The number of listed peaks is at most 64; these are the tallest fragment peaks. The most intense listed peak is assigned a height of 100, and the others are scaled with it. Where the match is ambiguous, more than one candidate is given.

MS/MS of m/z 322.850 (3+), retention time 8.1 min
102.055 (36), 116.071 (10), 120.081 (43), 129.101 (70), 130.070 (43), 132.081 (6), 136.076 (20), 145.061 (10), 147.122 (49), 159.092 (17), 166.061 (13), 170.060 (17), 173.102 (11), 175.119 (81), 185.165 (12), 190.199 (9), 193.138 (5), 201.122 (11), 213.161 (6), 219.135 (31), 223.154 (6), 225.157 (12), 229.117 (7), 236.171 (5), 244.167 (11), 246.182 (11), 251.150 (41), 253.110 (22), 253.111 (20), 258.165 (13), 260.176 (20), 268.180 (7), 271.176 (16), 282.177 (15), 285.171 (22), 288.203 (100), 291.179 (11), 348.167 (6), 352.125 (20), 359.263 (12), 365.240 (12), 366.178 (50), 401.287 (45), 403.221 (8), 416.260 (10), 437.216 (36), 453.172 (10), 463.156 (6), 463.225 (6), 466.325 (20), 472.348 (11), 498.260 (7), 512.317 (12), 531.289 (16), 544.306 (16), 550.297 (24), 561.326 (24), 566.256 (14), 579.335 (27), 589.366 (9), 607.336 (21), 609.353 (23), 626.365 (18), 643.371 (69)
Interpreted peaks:
175.12,y1 +R
288.20,y2 +L
401.29,y3 +L
251.15,b2 +IH
366.18,b3 +D
437.22,b4 +A
566.26,b5 +E
271.18,y2-NH3
512.32,y4-H2O
348.17,b3-H2O
223.15,a2
453.17,HDAE internal
102.06,E immonium
Top candidate: IHDAELLR
Confidence in the match: almost certain, 99%
Could also be: none
Modifications: none
Calculated monoisotopic mass: 965.5294 Da
Matched intensity: 33%
Bond coverage: 6 of 7
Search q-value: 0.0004
Neutral mass: 965.528 Da
Residues whose order the peaks leave open: I1-H2

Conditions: The protease here was trypsin.